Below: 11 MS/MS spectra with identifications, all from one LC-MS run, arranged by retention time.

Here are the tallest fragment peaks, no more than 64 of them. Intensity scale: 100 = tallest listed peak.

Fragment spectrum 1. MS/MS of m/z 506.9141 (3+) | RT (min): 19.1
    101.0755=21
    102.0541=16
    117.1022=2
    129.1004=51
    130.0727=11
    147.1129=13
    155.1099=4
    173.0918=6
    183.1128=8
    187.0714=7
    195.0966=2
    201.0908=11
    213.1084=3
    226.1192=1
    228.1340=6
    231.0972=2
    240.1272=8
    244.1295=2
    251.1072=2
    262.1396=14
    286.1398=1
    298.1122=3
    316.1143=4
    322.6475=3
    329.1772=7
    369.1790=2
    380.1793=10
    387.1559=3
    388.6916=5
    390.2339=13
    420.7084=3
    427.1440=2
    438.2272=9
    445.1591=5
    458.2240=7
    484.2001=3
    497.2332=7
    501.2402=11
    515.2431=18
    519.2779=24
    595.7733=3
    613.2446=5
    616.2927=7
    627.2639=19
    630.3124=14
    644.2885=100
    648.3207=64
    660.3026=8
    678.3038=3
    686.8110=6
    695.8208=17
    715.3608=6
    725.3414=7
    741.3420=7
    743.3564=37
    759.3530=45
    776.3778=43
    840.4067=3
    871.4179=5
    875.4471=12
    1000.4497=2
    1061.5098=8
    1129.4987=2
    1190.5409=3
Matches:
* KAEEGEVQEEKDK, confident, 99%
Bonds covered: 12 of 12; Precursor neutral mass: 1517.720 Da
Peak assignments:
ion	m/z
y1	147.1129
y2	262.1396
y3	390.2339
y4	519.2779
y5	648.3207
y6	776.3778
y6++	388.6916
y7	875.4471
y7++	438.2272
y9	1061.5098
y10	1190.5409
y10++	595.7733
y11++	660.3026
y12++	695.8208
b3	329.1772
b4	458.2240
b5	515.2431
b6	644.2885
b6++	322.6475
b7	743.3564
b8	871.4179
b9	1000.4497
b10	1129.4987
b12++	686.8110
y1-H2O	129.1004
y2-H2O	244.1295
y5-H2O	630.3124
y6-NH3	759.3530
y6-NH3++	380.1793
b2-NH3	183.1128
b5-H2O	497.2332
b6-NH3	627.2639
b7-H2O	725.3414
b12-NH3++	678.3038
a6	616.2927
a7	715.3608
precursor-NH3+++	501.2402
int. EG	187.0714
int. VQ	228.1340
int. GEV	286.1398
int. EEG	316.1143
int. EEGE	445.1591
imm. E	102.0541

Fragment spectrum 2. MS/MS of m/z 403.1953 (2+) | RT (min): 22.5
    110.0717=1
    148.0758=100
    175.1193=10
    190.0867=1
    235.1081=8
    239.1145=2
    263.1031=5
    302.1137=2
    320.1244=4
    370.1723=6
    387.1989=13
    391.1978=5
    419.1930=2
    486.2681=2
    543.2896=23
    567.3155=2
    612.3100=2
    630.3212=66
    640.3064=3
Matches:
* FSSPDPR, probable, 90%
Bonds covered: 3 of 6; Precursor neutral mass: 804.376 Da
Peak assignments:
ion	m/z
y1	175.1193
y3	387.1989
b2	235.1081
b4	419.1930
y3-NH3	370.1723
y6-H2O	640.3064
a4	391.1978

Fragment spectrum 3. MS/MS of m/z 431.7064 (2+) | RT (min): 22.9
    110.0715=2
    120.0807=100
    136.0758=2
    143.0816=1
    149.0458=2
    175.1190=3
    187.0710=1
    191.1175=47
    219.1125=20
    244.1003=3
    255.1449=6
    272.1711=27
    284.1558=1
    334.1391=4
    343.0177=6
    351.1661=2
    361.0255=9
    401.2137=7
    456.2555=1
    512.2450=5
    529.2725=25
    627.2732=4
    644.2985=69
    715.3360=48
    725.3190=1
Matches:
* FADQEPR, confident, 99%
Bonds covered: 6 of 6; Precursor neutral mass: 861.398 Da
Peak assignments:
ion	m/z
y1	175.1190
y2	272.1711
y3	401.2137
y4	529.2725
y5	644.2985
y6	715.3360
b2	219.1125
b3	334.1391
y2-NH3	255.1449
y4-NH3	512.2450
y5-NH3	627.2732
a2	191.1175
int. AD	187.0710
imm. F	120.0807

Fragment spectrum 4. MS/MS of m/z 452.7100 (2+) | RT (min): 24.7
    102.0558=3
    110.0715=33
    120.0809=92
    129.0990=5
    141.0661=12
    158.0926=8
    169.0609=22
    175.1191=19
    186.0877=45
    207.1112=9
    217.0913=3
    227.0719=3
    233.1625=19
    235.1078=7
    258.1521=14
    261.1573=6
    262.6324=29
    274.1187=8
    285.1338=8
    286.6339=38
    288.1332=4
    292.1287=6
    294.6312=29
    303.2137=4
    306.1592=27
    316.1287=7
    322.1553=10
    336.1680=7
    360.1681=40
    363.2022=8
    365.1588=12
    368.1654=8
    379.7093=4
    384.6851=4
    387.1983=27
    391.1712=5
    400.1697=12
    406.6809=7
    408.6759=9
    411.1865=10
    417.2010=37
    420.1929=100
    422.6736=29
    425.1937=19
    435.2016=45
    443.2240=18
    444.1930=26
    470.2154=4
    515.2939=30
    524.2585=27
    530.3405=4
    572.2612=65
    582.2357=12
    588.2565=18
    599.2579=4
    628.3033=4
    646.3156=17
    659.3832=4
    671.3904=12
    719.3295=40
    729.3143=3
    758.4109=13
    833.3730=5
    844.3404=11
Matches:
* ANFHEMR, confident, 99%
Bonds covered: 6 of 6; Precursor neutral mass: 903.405 Da
Peak assignments:
ion	m/z
y1	175.1191
y2	306.1592
y3	435.2016
y4	572.2612
y4++	286.6339
y5	719.3295
y5++	360.1681
y6	833.3730
b2	186.0877
b4	470.2154
b5	599.2579
y6-NH3++	408.6759
b2-NH3	169.0609
b3-NH3	316.1287
b5-NH3	582.2357
a2	158.0926
precursor-NH3++	444.1930
int. FH	285.1338
imm. E	102.0558
imm. H	110.0715
imm. F	120.0809

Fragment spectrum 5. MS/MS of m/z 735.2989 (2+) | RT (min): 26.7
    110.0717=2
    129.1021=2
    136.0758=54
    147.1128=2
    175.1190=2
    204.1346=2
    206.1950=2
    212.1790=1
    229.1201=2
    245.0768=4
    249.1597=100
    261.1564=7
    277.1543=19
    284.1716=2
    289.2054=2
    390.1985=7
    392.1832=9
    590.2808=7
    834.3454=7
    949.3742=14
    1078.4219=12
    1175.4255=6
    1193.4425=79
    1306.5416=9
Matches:
* YIDEDDEAEEGGK, confident, 99%
Bonds covered: 10 of 12; Precursor neutral mass: 1468.583 Da
Peak assignments:
ion	m/z
y1	147.1128
y2	204.1346
y3	261.1564
y4	390.1985
y6	590.2808
y8	834.3454
y9	949.3742
y10	1078.4219
y11	1193.4425
y12	1306.5416
b2	277.1543
b3	392.1832
y1-H2O	129.1021
y11-H2O	1175.4255
a2	249.1597
int. ID	229.1201
int. DE	245.0768
imm. Y	136.0758

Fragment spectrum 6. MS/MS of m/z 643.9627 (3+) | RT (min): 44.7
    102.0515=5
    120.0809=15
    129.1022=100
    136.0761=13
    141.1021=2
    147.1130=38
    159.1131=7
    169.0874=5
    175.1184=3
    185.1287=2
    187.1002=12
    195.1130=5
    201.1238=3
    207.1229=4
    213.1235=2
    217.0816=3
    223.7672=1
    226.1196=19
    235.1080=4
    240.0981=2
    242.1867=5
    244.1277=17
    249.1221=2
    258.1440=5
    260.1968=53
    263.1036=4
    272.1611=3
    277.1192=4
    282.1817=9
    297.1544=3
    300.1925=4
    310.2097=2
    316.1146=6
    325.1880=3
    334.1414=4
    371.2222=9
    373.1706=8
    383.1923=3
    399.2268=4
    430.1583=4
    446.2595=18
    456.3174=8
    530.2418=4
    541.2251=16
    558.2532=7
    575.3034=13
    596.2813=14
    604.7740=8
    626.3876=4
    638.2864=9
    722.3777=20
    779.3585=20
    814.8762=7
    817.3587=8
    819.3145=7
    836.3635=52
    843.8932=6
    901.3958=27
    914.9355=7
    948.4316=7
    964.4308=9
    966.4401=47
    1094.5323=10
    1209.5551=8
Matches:
* KDEANYDKEDFEGELK, confident, 99%
Bonds covered: 12 of 15; Precursor neutral mass: 1928.866 Da
Peak assignments:
ion	m/z
y1	147.1130
y2	260.1968
y4	446.2595
y5	575.3034
y6	722.3777
y8	966.4401
y9	1094.5323
y10	1209.5551
y13++	779.3585
y14++	843.8932
y15++	901.3958
b2	244.1277
b3	373.1706
b5	558.2532
b8	964.4308
y1-H2O	129.1022
y2-H2O	242.1867
y3-H2O	371.2222
y8-H2O	948.4316
y10-H2O++	596.2813
b2-H2O	226.1196
b5-NH3	541.2251
b7-NH3	819.3145
precursor-NH3+++	638.2864
int. DF-CO	235.1080
int. FE-CO	249.1221
int. KE	258.1440
int. DF	263.1036
int. FE	277.1192
int. DEA	316.1146
int. FEG	334.1414
int. DEAN	430.1583
imm. F	120.0809
imm. Y	136.0761

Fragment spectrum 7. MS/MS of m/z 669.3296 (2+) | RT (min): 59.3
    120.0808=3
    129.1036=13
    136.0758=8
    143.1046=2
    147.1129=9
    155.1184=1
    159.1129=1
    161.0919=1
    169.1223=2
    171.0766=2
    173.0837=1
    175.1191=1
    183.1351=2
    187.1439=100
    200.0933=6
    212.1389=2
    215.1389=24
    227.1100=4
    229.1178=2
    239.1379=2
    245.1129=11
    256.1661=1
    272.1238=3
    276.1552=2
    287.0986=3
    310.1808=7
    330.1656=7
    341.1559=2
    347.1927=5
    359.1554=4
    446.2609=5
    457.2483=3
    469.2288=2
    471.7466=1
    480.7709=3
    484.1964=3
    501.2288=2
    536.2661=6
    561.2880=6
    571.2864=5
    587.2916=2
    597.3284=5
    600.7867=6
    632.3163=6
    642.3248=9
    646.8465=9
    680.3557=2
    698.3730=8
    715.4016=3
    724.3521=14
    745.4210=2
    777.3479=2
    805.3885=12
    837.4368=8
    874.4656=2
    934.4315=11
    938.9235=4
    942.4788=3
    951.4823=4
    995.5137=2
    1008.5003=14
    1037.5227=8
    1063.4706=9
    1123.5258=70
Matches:
* TIDGNLYDVAEK, probable, 90%
Bonds covered: 10 of 11; Precursor neutral mass: 1336.645 Da
Peak assignments:
ion	m/z
y1	147.1129
y2	276.1552
y3	347.1927
y4	446.2609
y5	561.2880
y6	724.3521
y7	837.4368
y8	951.4823
y9	1008.5003
y10	1123.5258
b2	215.1389
b3	330.1656
b5	501.2288
y1-H2O	129.1036
a2	187.1439
int. ID	229.1178
int. DGN	287.0986
imm. Y	136.0758

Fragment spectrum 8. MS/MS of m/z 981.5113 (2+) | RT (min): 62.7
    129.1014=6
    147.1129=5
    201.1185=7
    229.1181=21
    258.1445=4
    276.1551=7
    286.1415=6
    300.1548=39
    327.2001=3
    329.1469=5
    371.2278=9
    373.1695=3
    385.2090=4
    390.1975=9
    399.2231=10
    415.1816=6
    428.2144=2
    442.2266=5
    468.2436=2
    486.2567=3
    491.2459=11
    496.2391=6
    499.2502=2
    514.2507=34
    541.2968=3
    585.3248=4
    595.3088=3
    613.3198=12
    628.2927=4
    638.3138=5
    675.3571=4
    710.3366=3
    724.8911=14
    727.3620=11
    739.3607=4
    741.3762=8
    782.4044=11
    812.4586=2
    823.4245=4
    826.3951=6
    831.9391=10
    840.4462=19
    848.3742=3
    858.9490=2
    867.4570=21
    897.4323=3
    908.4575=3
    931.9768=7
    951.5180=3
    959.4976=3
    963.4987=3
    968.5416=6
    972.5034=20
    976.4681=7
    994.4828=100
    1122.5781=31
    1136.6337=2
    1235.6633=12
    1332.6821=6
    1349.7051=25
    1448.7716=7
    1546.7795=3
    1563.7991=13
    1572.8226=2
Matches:
* VEAVDVNLKPASTFTNEK, confident, 99%
Bonds covered: 17 of 17; Precursor neutral mass: 1961.008 Da
Peak assignments:
ion	m/z
y1	147.1129
y2	276.1551
y3	390.1975
y4	491.2459
y5	638.3138
y6	739.3607
y7	826.3951
y8	897.4323
y9	994.4828
y10	1122.5781
y11	1235.6633
y12	1349.7051
y12++	675.3571
y13	1448.7716
y13++	724.8911
y14	1563.7991
y14++	782.4044
y15++	831.9391
y16++	867.4570
y17++	931.9768
b2	229.1181
b3	300.1548
b4	399.2231
b5	514.2507
b6	613.3198
b7	727.3620
b8	840.4462
b9	968.5416
b11	1136.6337
b15	1572.8226
b17++	908.4575
y1-H2O	129.1014
y2-H2O	258.1445
y3-NH3	373.1695
y9-H2O	976.4681
y12-NH3	1332.6821
y14-NH3	1546.7795
y16-NH3++	858.9490
b5-H2O	496.2391
b6-H2O	595.3088
b7-NH3	710.3366
b8-NH3	823.4245
b9-NH3	951.5180
a4	371.2278
a5	486.2567
a6	585.3248
precursor-H2O++	972.5034
int. AVD	286.1415
int. VNL	327.2001
int. DVN	329.1469
int. AVDV	385.2090
int. EAVD	415.1816
int. VDVN	428.2144
int. DVNL	442.2266

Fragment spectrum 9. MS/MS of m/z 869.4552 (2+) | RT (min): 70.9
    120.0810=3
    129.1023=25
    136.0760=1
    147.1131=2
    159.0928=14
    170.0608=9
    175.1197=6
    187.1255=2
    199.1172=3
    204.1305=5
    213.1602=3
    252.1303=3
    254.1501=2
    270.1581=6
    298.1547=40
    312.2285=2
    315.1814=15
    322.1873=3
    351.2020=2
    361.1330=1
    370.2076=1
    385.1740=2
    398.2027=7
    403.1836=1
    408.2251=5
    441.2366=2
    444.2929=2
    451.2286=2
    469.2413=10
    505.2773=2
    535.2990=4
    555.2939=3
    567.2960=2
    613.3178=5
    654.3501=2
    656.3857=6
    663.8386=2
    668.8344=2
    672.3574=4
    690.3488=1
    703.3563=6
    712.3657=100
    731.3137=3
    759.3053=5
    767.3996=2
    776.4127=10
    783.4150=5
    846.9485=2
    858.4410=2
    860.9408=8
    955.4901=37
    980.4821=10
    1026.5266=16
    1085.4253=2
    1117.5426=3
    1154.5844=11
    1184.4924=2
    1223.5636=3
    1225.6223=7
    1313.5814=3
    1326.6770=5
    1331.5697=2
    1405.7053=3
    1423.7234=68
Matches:
* WKPTAQAPWHNVFR, confident, 99%
Bonds covered: 12 of 13; Precursor neutral mass: 1736.896 Da
Peak assignments:
ion	m/z
y1	175.1197
y2	322.1873
y4	535.2990
y5	672.3574
y6	858.4410
y7	955.4901
y8	1026.5266
y9	1154.5844
y10	1225.6223
y10++	613.3178
y11	1326.6770
y11++	663.8386
y12	1423.7234
y13++	776.4127
b2	315.1814
b7	783.4150
y12-H2O	1405.7053
y12-H2O++	703.3563
b2-NH3	298.1547
b5-NH3	567.2960
precursor-NH3++	860.9408
int. PTAQ	398.2027
int. PTAQA	469.2413
imm. F	120.0810
imm. W	159.0928

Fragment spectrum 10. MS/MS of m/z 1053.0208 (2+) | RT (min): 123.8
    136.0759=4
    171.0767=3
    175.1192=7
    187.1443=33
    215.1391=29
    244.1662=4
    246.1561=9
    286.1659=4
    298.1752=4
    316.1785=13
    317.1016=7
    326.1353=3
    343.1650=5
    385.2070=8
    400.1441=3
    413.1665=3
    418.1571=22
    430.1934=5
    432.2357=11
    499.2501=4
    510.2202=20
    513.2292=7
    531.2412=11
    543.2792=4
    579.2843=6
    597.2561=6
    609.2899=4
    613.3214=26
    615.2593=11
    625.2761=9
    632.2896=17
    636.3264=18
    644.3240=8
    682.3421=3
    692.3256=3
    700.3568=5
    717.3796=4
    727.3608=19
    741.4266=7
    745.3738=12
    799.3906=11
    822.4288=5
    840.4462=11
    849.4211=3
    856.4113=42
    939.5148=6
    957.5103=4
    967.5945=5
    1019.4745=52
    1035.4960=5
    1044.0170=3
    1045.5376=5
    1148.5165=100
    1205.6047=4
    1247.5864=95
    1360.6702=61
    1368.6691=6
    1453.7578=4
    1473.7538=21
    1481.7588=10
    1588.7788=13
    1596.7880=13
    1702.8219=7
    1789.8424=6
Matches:
* TLTSNDLLVEYGYGFWAR, confident, 99%
Bonds covered: 15 of 17; Precursor neutral mass: 2104.027 Da
Peak assignments:
ion	m/z
y1	175.1192
y2	246.1561
y3	432.2357
y5	636.3264
y6	799.3906
y7	856.4113
y8	1019.4745
y9	1148.5165
y10	1247.5864
y11	1360.6702
y12	1473.7538
y13	1588.7788
y14	1702.8219
y15	1789.8424
b2	215.1391
b6	632.2896
b7	745.3738
b3-H2O	298.1752
b4-H2O	385.2070
b5-H2O	499.2501
b6-NH3	615.2593
b7-H2O	727.3608
b8-H2O	840.4462
b9-H2O	939.5148
a2	187.1443
a7	717.3796
precursor-H2O++	1044.0170
int. TSND	418.1571
int. SNDL	430.1934
imm. Y	136.0759

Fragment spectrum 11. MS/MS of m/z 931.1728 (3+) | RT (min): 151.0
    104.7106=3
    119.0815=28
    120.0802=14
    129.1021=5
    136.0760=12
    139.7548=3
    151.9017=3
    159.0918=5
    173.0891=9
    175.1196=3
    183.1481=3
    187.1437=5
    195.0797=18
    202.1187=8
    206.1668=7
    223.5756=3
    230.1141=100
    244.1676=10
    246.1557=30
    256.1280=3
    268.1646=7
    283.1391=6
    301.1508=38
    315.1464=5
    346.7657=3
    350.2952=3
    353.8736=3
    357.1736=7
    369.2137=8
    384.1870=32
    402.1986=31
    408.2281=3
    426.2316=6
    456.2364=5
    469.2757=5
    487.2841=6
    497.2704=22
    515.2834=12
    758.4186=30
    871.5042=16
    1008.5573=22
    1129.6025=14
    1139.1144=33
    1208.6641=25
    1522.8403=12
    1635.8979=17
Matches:
* TQATLGEVENILNTVSLHIGLINDAR, probable, 90%
Bonds covered: 12 of 25; Precursor neutral mass: 2790.497 Da
Peak assignments:
ion	m/z
y1	175.1196
y2	246.1557
y7	758.4186
y8	871.5042
y9	1008.5573
y11	1208.6641
y14	1522.8403
y15	1635.8979
y21++	1139.1144
b2	230.1141
b3	301.1508
b4	402.1986
b5	515.2834
b3-H2O	283.1391
b4-H2O	384.1870
b5-H2O	497.2704
a2	202.1187
a5	487.2841

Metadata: The biological material was derived from Paramecium triaurelia. Conditions of this sample: strain: 51; material: whole cells; time: about 1.5 h before onset of autogamy; extract: anti-FLAG immunoprecipitation. The proteins had been digested by trypsin. MS instrument: LTQ Orbitrap Elite.